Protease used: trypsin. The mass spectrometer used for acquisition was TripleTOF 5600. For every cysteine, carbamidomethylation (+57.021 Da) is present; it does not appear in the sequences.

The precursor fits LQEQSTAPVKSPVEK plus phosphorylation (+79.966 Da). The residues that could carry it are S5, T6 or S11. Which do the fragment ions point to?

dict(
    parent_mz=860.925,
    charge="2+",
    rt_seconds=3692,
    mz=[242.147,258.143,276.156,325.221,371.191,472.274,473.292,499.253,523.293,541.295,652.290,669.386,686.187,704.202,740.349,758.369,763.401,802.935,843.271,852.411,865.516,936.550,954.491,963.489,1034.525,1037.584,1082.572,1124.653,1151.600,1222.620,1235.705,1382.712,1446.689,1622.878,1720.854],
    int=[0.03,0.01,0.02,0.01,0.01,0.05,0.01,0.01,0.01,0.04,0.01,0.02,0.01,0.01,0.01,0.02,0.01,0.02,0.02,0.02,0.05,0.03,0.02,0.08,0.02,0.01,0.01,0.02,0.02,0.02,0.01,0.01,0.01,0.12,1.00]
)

Assigned site S11: LQEQSTAPVKS[Phospho]PVEK. Ion(s) b7+ at 758.369, b9+ at 954.491 and y8+ at 963.489: match for S11, no match for T6. The modification must be on S11, not on S5, to fit b7+ at 758.369, b9+ at 954.491 and y8+ at 963.489.

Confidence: secure, 99%
Peak labels: {"b2+": 242.15, "y2-H2O+": 258.14, "y2+": 276.16, "internal-PVK": 325.22, "b3+": 371.19, "y4+": 472.27, "b4+": 499.25, "y5-H3PO4+": 541.30, "y6-H3PO4+": 669.39, "y13++": 740.35, "b7+": 758.37, "precursor-NH3++": 852.41, "y8-H3PO4+": 865.52, "y9-H3PO4+": 936.55, "b9+": 954.49, "y8+": 963.49, "y9+": 1034.53, "y10-H3PO4+": 1037.58, "b10+": 1082.57, "y11-H3PO4+": 1124.65, "b11-H3PO4+": 1151.60, "y11+": 1222.62, "precursor+": 1720.85}